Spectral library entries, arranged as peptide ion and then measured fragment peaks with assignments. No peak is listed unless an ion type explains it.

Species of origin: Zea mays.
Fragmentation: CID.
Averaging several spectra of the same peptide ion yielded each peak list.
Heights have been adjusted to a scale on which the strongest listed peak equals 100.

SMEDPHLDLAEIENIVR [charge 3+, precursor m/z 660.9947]
(387.264, 10) = y3
(501.304, 35) = y4
(619.762, 19) = b11++
(630.348, 100) = y5
(743.430, 62) = y6
(759.907, 66) = y13++
(817.419, 21) = y14++
(872.472, 34) = y7
(872.933, 20) = y15-H2O++
(881.939, 62) = y15++
(925.359, 9) = b8
(943.506, 23) = y8
(1038.442, 14) = b9
(1056.592, 10) = y9
(1109.480, 13) = b10
(1171.620, 10) = y10
(1238.520, 15) = b11
Conf.: near certain, 99%